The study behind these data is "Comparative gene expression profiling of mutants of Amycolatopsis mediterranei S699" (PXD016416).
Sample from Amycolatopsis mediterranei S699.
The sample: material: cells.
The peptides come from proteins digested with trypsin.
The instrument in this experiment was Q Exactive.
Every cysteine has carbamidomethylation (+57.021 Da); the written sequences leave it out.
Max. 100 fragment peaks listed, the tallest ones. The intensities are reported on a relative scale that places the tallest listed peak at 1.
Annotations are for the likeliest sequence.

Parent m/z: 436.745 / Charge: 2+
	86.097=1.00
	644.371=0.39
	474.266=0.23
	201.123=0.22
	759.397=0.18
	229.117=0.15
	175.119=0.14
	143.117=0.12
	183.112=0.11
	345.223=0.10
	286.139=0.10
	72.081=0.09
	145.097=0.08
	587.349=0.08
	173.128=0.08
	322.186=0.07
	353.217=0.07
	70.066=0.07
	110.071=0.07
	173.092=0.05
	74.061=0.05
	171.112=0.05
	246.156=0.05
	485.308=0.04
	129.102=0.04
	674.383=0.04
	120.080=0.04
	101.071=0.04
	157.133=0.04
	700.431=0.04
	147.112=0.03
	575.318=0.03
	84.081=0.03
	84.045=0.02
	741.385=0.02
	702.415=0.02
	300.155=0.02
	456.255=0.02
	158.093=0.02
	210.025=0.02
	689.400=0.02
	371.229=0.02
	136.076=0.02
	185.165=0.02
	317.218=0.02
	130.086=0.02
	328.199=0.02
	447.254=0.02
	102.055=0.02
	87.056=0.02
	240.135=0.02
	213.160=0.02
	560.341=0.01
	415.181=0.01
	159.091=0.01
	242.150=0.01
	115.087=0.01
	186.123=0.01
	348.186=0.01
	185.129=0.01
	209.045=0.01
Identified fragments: 175.119 y1, 246.156 y2, 345.223 y3, 474.266 y4, 587.349 y5, 644.371 y6, 759.397 y7, 229.117 b2, 286.139 b3, 158.093 y1-NH3, 328.199 y3-NH3, 456.255 y4-H2O, 741.385 y7-H2O, 201.123 a2, 143.117 internal GL-CO, 171.112 internal GL, 300.155 internal GLE, 415.181 internal DGLE, 72.081 imm(V), 84.045 imm(E-H2O), 86.097 imm(L/I), 102.055 imm(E)
Putative IDs:
#1 LDGLEVAR - 0.99
Mods: none; Elemental formula: C37H65N11O13; Monoisotopic mass: 871.4763 Da; Intensity explained: 70%; Bonds covered: 7 of 7; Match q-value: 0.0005